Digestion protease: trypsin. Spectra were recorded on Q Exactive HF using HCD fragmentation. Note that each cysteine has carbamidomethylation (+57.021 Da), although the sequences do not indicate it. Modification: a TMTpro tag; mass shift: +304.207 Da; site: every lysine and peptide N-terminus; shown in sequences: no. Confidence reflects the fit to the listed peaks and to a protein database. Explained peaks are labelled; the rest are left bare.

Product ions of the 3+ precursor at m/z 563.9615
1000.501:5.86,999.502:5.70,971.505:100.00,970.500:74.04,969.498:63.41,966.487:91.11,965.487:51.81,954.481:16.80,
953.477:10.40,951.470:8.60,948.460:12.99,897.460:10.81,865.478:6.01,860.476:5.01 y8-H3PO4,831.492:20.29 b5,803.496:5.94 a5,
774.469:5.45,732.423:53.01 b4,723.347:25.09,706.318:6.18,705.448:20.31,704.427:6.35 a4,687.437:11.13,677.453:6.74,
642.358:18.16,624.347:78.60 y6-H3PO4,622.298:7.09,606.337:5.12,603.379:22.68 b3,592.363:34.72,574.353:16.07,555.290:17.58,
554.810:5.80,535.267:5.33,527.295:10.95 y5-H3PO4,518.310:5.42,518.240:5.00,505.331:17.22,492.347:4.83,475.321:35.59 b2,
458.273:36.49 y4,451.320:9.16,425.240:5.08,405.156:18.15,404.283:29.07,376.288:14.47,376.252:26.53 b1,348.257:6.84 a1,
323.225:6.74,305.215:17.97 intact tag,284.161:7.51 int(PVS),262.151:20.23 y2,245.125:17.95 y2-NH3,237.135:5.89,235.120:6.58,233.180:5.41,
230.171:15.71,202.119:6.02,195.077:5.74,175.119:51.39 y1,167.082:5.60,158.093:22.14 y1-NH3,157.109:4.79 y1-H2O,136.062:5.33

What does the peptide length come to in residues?
12 amino acid residues.

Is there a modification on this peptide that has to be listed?
Yes - phosphorylation on S8.

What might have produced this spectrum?
AVQEVHPS(+79.97)PVSR (almost certain, 99%)

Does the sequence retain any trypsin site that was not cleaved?
None.

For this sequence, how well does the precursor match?
The error is +3.2 ppm relative to the theoretical m/z of 563.9597.

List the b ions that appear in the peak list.
b1, b2, b3, b4 and b5.